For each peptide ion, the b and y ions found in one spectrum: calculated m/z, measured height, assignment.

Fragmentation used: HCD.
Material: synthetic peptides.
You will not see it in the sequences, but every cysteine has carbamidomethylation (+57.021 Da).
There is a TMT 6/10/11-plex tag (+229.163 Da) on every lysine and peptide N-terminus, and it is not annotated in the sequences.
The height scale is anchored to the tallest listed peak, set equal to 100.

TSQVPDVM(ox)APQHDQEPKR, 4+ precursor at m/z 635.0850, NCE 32
175.119[2] y1
315.218[4] y3^2
331.218[2] b1
418.250[4] b2
443.769[13] y5^2
455.247[17] y9^3
478.927[6] y10^3
501.283[4] y6^2
527.938[6] y11^3
546.308[56] b3
560.961[9] y12^3
569.812[12] y7^2
599.303[2] y13^3
629.430[4] y3
631.654[35] y14^3
633.841[6] y8^2
645.377[75] b4
664.677[1] y15^3
682.368[100] y9^2
717.886[44] y10^2
791.404[28] y11^2
826.401[2] b13^2
840.938[8] y12^2
857.457[33] b6
886.531[4] y5
898.452[10] y13^2
946.978[28] y14^2
956.525[10] b7
1001.558[2] y6
1103.560[3] b8
1138.617[2] y7
1174.598[3] b9
1363.728[2] y9

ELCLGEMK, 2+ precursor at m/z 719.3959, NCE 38
359.213[100] b1
376.276[44] y1
472.297[36] b2
507.316[37] y2
632.328[43] b3
636.359[10] y3
693.380[41] y4
745.412[17] b4
802.433[12] b5
806.464[18] y5
931.476[24] b6
966.495[18] y6
1062.516[8] b7
1079.579[17] y7

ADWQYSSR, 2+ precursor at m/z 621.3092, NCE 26
175.119[19] y1
262.151[3] y2
301.207[12] b1
349.183[3] y3
416.234[100] b2
512.246[5] y4
602.314[8] b3
640.305[5] y5
730.372[28] b4
826.384[96] y6
893.435[22] b5
941.411[15] y7
980.468[15] b6
1067.500[13] b7

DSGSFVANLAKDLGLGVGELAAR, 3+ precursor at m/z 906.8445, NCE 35
175.119[29] y1
345.197[29] b1
430.277[29] y4
432.229[12] b2
489.251[6] b3
576.283[12] b4
616.341[12] y6
723.351[29] b5
764.456[12] y13^2
772.431[24] y8
774.943[24] b11^2
799.975[18] y14^2
822.419[29] b6
832.456[100] b12^2
856.517[12] y15^2
885.515[12] y9
888.998[24] b13^2
893.457[24] b7
913.539[12] y16^2
917.509[24] b14^2
942.537[35] y10
949.057[12] y17^2
974.051[18] b15^2
998.591[6] y18^2
1002.562[18] b16^2
1007.500[24] b8
1052.096[12] b17^2
1055.621[71] y11
1072.125[6] y19^2
1120.584[12] b9
1144.152[6] y21^2
1145.128[29] b19^2
1170.648[29] y12
1187.668[24] y22^2
1191.621[6] b10
1201.670[6] b20^2
1237.189[12] b21^2
1272.707[18] b22^2
1527.906[6] y13
1598.943[6] y14

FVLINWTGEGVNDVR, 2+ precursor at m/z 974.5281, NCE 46
175.119[52] y1
274.187[98] y2
377.239[100] b1
389.214[3] y3
476.307[67] b2
503.257[1] y4
589.391[40] b3
659.347[6] y6
702.475[11] b4
816.518[9] b5
845.411[3] y8
946.459[2] y9
1132.538[1] y10
1246.581[1] y11

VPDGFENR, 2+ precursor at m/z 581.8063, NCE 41
175.119[28] y1
289.162[39] y2
329.239[63] b1
417.691[3] y7^2
418.204[3] y3
541.318[27] b3
598.340[16] b4
622.294[100] y5
737.321[33] y6
745.408[7] b5
834.374[49] y7
874.451[3] b6
988.494[3] b7

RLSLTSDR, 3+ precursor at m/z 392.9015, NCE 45
175.119[100] y1
193.639[17] b1^2
290.146[7] y2
293.697[10] b3^2
350.239[2] b4^2
377.178[19] y3
386.271[5] b1
400.763[2] b5^2
478.226[21] y4
499.355[1] b2
501.793[1] b7^2
586.387[3] b3
591.310[4] y5
678.342[6] y6
791.426[4] y7

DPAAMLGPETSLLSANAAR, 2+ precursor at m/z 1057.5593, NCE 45
175.119[29] y1
246.156[5] y2
317.193[5] y3
345.197[100] b1
431.236[4] y4
442.250[13] b2
502.273[4] y5
513.287[37] b3
584.324[44] b4
589.305[5] y6
702.389[5] y7
715.365[26] b5
815.473[4] y8
828.449[13] b6
885.470[13] b7
902.505[5] y9
1003.553[7] y10
1229.648[5] y12
1286.670[12] y13
1399.754[3] y14
1530.794[2] y15
1601.832[2] y16
1769.921[6] y18